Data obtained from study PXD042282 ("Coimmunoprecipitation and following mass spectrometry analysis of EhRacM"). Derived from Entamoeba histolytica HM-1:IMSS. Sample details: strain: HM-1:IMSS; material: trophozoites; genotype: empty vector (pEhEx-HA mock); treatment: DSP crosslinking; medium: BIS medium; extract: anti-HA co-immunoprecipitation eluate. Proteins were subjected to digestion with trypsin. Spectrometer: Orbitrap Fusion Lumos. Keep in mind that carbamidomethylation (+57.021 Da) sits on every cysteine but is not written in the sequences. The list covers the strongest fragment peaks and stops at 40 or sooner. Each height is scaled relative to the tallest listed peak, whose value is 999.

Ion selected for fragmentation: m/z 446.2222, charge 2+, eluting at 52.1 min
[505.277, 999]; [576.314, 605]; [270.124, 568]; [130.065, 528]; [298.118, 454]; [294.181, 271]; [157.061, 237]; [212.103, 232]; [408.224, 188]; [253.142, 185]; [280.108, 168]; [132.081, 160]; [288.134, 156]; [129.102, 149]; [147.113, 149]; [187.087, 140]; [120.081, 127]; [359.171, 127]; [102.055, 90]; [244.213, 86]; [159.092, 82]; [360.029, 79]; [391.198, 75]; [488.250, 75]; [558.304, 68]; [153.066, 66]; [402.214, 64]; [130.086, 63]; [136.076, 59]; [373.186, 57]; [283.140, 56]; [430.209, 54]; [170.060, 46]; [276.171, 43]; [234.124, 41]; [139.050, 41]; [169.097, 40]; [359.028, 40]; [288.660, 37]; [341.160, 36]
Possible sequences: {"EWAPNFK": "99%"}
Mods: none
Formula: C43H58N10O11
Calculated monoisotopic mass: 890.4287 Da
Error: +1.3 ppm
Intensity explained: 64%
Backbone bonds with an ion: 5 of 6
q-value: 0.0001
Neutral mass: 890.430 Da
Ion assignments:
- y1, 147.11
- y2, 294.18
- y3, 408.22
- y4, 505.28
- y4 2+, 253.14
- y5, 576.31
- y5 2+, 288.66
- y1-H2O, 129.10
- y1-NH3, 130.09
- y2-H2O, 276.17
- y3-NH3, 391.20
- y4-NH3, 488.25
- y6-NH3 2+, 373.19
- b2-H2O, 298.12
- a1, 102.06
- a2, 288.13
- a3, 359.17
- internal-AP, 169.10
- internal-PN, 212.10
- internal-APN, 283.14
- internal-APNF, 430.21
- imm(F), 120.08
- imm(W), 159.09